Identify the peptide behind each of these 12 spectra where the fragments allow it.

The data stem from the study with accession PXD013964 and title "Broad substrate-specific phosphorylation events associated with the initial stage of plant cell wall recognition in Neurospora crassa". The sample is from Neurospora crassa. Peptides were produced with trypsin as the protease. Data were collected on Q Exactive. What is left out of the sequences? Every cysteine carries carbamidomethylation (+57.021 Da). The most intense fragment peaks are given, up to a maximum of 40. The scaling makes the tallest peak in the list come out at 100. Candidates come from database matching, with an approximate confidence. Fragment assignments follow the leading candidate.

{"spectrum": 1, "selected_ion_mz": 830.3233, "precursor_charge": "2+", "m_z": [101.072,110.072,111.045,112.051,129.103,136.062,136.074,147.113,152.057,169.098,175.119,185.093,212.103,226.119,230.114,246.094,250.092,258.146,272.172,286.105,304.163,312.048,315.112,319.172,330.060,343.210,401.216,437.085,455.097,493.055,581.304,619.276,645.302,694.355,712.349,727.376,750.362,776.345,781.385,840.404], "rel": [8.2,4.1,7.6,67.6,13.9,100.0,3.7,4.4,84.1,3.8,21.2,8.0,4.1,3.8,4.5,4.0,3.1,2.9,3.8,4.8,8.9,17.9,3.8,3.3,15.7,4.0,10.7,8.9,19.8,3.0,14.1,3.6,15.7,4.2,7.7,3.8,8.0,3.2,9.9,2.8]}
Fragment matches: immonium Q 101.072, y1+ 175.119, b2+ 246.094, y2+ 304.163, b3-H2O+ 315.112, y3+ 401.216, y5-CH4SO+ 581.304, y5+ 645.302, y6-CH4SO+ 712.349, y6+ 776.345, y7-CH4SO+ 840.404
Top hit: MNSQS(+79.97)QQMPM(+15.99)PER [favoured, 75%] / MNS(+79.97)QSQQMPM(+15.99)PER [outside chance, 10%]
Positional isomers that this scan does not fully resolve.
From protein: Protein kinase Yak1 (prk-2, Q7SBT7); Taxon: Neurospora crassa

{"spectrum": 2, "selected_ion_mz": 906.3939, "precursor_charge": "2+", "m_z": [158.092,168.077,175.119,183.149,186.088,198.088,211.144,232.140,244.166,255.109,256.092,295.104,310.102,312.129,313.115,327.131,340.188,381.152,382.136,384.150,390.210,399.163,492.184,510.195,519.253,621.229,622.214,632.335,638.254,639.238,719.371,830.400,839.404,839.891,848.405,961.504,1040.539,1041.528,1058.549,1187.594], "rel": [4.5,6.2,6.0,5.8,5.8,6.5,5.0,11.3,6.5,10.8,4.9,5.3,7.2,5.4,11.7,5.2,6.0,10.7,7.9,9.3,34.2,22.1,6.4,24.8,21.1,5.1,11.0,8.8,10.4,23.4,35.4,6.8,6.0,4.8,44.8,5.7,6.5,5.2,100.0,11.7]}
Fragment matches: a2+ 158.092, b2-H2O+ 168.077, y1+ 175.119, int. PL-CO 183.149, b2+ 186.088, int. PL 211.144, y2+ 232.140, b3-H2O+ 255.109, b3-NH3+ 256.092, b4-H2O+ 312.129, b4-NH3+ 313.115, int. EPL 340.188, y4+ 390.210, b5-H3PO4+ 399.163, y5+ 519.253, y6+ 632.335, y7+ 719.371, y8-H2O+ 830.400, y8+ 848.405, y9+ 961.504, y10-H2O+ 1040.539, y10-NH3+ 1041.528, y10+ 1058.549, y11+ 1187.594
Top hit: QGSGS(+79.97)QEPLESIEGTGR [probable, 95%] / QGS(+79.97)GSQEPLESIEGTGR [outside chance, 5%]
Positional isomers that this scan does not fully resolve.
Molecular formula: C69H115N22O33P; Calculated mass: 1810.7735 Da; Share of listed intensity explained: 72%; Cleavages seen: 11 of 16; From protein: Bromodomain protein-3 (bdp-3, V5IPQ4); Taxon: Neurospora crassa

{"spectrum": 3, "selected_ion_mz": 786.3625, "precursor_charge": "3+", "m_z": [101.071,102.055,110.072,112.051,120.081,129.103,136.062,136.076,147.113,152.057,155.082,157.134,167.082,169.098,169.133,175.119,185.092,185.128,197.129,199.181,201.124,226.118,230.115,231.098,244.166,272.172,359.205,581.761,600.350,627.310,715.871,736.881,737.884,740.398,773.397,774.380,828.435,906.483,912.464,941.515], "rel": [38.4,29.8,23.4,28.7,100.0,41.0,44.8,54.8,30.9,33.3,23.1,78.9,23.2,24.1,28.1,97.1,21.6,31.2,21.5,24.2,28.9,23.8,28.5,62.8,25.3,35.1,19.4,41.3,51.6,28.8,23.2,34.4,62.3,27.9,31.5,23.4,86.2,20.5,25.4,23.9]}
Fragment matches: immonium Q 101.071, immonium E 102.055, a2+ 157.134, y1+ 175.119, b2+ 185.128, y6+ 600.350, y9+ 828.435, y10+ 941.515
Top hit: AIES(+79.97)ARNS(+79.97)LQADIGGNPGSIAR [uncertain, 60%]

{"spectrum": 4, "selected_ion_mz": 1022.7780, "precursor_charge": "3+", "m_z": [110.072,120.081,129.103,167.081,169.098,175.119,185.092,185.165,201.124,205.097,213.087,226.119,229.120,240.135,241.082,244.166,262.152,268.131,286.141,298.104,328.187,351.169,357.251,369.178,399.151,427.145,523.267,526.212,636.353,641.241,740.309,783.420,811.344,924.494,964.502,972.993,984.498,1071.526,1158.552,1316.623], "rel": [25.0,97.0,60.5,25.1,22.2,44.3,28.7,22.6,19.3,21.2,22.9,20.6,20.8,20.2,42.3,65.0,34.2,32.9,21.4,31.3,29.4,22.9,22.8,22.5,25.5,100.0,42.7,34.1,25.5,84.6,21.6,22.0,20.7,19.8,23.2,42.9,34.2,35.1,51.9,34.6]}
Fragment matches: immonium F 120.081, y1+ 175.119, y2+ 262.152, int. PST-H2O 268.131, int. PST 286.141, y4+ 523.267, y5+ 636.353, y6+ 783.420, y8+ 984.498, y9+ 1071.526, y10+ 1158.552, y12+ 1316.623
Top hit: MDS(+79.97)FNTIGFAEPSTTASASSSNFINFSR [outside chance, 30%] / MDSFNT(+79.97)IGFAEPSTTASASSSNFINFSR [outside chance, 20%] / MDSFNTIGFAEPSTT(+79.97)ASASSSNFINFSR [outside chance, 15%] / MDSFNTIGFAEPS(+79.97)TTASASSSNFINFSR [outside chance, 15%]
Positional isomers that this scan does not fully resolve.

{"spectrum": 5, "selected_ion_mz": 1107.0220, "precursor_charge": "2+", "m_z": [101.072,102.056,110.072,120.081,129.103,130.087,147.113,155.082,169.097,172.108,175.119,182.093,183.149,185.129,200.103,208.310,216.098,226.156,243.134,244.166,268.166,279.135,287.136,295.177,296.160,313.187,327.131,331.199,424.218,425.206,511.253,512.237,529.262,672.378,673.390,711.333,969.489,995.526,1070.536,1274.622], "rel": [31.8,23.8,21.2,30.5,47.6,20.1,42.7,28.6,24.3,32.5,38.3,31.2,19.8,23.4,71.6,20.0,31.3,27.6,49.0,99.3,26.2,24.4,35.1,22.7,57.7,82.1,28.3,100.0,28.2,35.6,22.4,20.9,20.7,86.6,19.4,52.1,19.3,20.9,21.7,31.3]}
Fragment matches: a1+ 101.072, immonium E 102.056, immonium F 120.081, y1-H2O+ 129.103, y1-NH3+ 130.087, y1+ 147.113, a2+ 172.108, b2-H2O+ 182.093, int. AL 185.129, b2+ 200.103, int. SQ 216.098, y2-H2O+ 226.156, int. LE 243.134, y2+ 244.166, int. SQA 287.136, b3-H2O+ 295.177, b3-NH3+ 296.160, b3+ 313.187, y3+ 331.199, b4-H2O+ 424.218, b4-NH3+ 425.206, b5-H2O+ 511.253, b5-NH3+ 512.237, b5+ 529.262, y6+ 672.378, b7-NH3+ 711.333, y10-H3PO4+ 969.489, y11-H3PO4+ 1070.536, y13-H3PO4+ 1274.622
Top hit: QALESQALGFTGGNS(+79.97)PMLSPK [secure, 98%]
Molecular formula: C92H150N25O34PS; Calculated mass: 2212.0235 Da; Share of listed intensity explained: 82%; Cleavages seen: 7 of 20; From protein: Dim2-associated protein 1 (dap-1, V5IMT0); Taxon: Neurospora crassa

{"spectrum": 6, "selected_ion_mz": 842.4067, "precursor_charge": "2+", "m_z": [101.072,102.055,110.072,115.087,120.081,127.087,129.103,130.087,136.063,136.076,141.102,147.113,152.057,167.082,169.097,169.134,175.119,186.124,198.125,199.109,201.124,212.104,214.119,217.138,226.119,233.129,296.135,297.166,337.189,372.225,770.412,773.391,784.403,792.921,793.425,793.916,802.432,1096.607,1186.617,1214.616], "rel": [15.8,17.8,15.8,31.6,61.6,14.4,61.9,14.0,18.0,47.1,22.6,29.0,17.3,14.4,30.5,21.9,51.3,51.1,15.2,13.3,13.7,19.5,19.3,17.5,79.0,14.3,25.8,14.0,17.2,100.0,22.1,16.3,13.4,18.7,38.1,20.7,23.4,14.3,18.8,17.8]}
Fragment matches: immonium Q 101.072, immonium E 102.055, y1-H2O+ 129.103, y1-NH3+ 130.087, immonium Y 136.076, y1+ 147.113, b3-H3PO4+ 297.166, y3+ 372.225, b8-H3PO4+ 784.403, precursor-H3PO4++ 793.425, y7+ 802.432, b12-H3PO4+ 1214.616
Top hit: ARS(+79.97)ATVSELGPYPQK [outside chance, 35%] / ARSATVS(+79.97)ELGPYPQK [outside chance, 30%] / ARSAT(+79.97)VSELGPYPQK [outside chance, 25%]
Positional isomers that this scan does not fully resolve.
From protein: Transcription factor MST12 (pp-1, Q1K623); Taxon: Neurospora crassa

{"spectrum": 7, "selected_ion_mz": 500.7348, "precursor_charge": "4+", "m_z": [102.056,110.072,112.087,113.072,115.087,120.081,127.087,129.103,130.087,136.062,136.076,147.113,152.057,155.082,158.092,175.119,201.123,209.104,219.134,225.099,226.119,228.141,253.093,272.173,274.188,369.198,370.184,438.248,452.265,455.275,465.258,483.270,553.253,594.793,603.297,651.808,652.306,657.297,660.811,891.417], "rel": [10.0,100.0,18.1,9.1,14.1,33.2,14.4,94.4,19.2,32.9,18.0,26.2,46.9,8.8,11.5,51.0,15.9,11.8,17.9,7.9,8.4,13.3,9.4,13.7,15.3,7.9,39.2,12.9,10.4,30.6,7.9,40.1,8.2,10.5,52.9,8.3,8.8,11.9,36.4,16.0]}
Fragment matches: immonium H 110.072, immonium R-NH3 112.087, immonium Y 136.076, y1-NH3+ 158.092, y1+ 175.119, int. HS 225.099, b4-H3PO4+ 370.184, b5-H3PO4+ 483.270, y10++ 603.297, y11-H2O++ 651.808, y11-H2O++ M+1 652.306, y5+ 657.297, y11++ 660.811, y7+ 891.417
Top hit: RGSS(+79.97)IVDGTRPHSTMYR [uncertain, 50%] / RGS(+79.97)SIVDGTRPHSTMYR [uncertain, 40%]
Positional isomers that this scan does not fully resolve.
From protein: PH domain-containing protein (NCU02425, V5IKZ9); Taxon: Neurospora crassa

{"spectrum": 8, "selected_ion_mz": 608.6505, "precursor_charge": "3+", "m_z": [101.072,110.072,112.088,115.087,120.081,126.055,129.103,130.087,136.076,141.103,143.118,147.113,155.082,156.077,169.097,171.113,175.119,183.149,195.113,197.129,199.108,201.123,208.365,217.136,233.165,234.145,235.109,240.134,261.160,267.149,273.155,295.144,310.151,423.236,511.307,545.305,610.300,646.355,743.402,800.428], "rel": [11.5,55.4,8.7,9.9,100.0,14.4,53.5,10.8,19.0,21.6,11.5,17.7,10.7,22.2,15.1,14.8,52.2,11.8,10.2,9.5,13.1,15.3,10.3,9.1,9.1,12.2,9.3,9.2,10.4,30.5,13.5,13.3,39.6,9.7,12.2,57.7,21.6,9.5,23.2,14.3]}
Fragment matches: immonium R-NH3 112.088, y1+ 175.119, y5++ 273.155, y5+ 545.305, y6+ 646.355, y7+ 743.402, y8+ 800.428
Top hit: KRLSLAS(+79.97)STGPTPTTAR [outside chance, 25%] / KRLS(+79.97)LASSTGPTPTTAR [outside chance, 25%] / KRLSLASS(+79.97)TGPTPTTAR [outside chance, 25%] / KRLSLASST(+79.97)GPTPTTAR [outside chance, 10%]
Positional isomers that this scan does not fully resolve.
From protein: ELK domain-containing protein (NCU04826, Q7S6K9); Taxon: Neurospora crassa

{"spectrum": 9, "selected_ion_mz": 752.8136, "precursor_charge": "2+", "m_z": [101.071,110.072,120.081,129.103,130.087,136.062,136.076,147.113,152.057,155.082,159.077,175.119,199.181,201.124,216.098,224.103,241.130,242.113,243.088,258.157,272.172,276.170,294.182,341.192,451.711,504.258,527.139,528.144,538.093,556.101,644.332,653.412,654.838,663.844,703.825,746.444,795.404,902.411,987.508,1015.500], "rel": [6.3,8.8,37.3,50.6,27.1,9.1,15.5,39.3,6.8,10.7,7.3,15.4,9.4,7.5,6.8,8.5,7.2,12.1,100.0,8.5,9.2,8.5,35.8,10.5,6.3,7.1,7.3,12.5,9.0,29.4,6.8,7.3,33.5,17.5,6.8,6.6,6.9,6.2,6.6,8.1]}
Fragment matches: immonium Q 101.071, immonium F 120.081, y1-H2O+ 129.103, y1-NH3+ 130.087, immonium Y 136.076, y1+ 147.113, b2-NH3+ 241.130, b2+ 258.157, y2-H2O+ 276.170, y2+ 294.182, b3-H3PO4+ 341.192, b4-H3PO4+ 504.258, precursor-H3PO4++ 703.825
Top hit: TRT(+79.97)YS(+79.97)QNSLFK [uncertain, 50%] / TRT(+79.97)YSQNS(+79.97)LFK [outside chance, 35%] / TRTYS(+79.97)QNS(+79.97)LFK [outside chance, 10%]
Positional isomers that this scan does not fully resolve.
From protein: Cytosolic neutral trehalase (treB, O42783); Taxon: Neurospora crassa

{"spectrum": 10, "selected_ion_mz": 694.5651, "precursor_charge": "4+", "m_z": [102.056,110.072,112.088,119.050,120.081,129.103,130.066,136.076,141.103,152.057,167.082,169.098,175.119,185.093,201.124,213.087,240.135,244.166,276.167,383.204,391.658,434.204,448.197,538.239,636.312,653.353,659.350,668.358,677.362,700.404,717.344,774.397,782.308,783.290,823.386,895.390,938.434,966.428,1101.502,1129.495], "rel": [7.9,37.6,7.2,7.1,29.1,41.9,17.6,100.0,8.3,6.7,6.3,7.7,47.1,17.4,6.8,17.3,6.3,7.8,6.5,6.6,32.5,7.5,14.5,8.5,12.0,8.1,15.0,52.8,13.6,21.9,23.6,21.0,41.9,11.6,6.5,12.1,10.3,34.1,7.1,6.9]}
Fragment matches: immonium E 102.056, immonium H 110.072, immonium R-NH3 112.088, immonium Y 136.076, int. PS-H2O 167.082, y1+ 175.119, int. PS 185.093, int. SL 201.124, int. PD 213.087, int. PER 383.204, b6++ 391.658, y7++ 434.204, b7++ 448.197, b4+ 538.239, y12-H3PO4++ 668.358, y6+ 700.404, y12++ 717.344, y14-H3PO4++ 774.397, b6+ 782.308, y14++ 823.386, b7+ 895.390, a8+ 938.434, b8+ 966.428, a9+ 1101.502, b9+ 1129.495
Top hit: RHEDEDLAYPDPERPSS(+79.97)PSLLDR at M+1 [probable, 90%]
Molecular formula: C114H177N34O45P; Calculated mass: 2773.2345 Da; Share of listed intensity explained: 74%; Cleavages seen: 9 of 22

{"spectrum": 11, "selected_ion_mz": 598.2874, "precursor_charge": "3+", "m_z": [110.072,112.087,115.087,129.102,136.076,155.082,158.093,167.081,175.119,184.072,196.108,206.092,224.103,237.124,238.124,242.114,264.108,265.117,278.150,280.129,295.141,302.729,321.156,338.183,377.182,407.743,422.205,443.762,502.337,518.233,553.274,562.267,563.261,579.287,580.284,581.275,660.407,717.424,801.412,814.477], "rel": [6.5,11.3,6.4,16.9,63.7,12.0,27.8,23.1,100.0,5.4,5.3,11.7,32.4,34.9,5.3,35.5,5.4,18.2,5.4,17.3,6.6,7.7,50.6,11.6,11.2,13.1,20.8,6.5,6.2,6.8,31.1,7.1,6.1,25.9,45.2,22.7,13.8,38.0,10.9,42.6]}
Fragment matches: immonium R-NH3 112.087, y1-NH3+ 158.093, y1+ 175.119, int. SPG-H2O 224.103, int. SPG 242.114, y8++ 407.743, y4+ 502.337, y6+ 660.407, y7+ 717.424, y8+ 814.477
Top hit: (+42.01)-ATT(+79.97)PPTNSSPGGTITLR [outside chance, 35%] / (+42.01)-ATTPPTNSS(+79.97)PGGTITLR [outside chance, 30%] / (+42.01)-ATTPPTNS(+79.97)SPGGTITLR [outside chance, 10%] / (+42.01)-AT(+79.97)TPPTNSSPGGTITLR [outside chance, 10%]
Positional isomers that this scan does not fully resolve.
From protein: Uncharacterized protein (NCU03385, Q1K5G3); Taxon: Neurospora crassa

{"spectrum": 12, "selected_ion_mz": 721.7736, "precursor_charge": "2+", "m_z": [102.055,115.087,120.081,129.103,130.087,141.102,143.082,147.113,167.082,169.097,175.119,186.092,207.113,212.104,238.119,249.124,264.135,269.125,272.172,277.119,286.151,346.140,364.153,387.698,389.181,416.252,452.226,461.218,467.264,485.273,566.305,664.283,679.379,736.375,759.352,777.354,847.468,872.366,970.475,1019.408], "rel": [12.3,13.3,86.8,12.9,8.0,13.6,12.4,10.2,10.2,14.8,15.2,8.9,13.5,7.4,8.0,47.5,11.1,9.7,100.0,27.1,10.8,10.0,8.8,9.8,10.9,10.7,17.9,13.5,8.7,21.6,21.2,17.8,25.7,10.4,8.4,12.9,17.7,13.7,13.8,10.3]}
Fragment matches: immonium E 102.055, immonium F 120.081, y1+ 175.119, int. PN 212.104, a2+ 249.124, y2+ 272.172, b2+ 277.119, b3-H2O+ 346.140, b3+ 364.153, y5-H3PO4+ 566.305, y5+ 664.283
Top hit: FESFST(+79.97)PNT(+79.97)PR [uncertain, 60%] / FESFS(+79.97)TPNT(+79.97)PR [outside chance, 30%] / FES(+79.97)FSTPNT(+79.97)PR [outside chance, 10%]
Positional isomers that this scan does not fully resolve.
From protein: Phospholipase D1 (NCU03955, Q7RZB3); Taxon: Neurospora crassa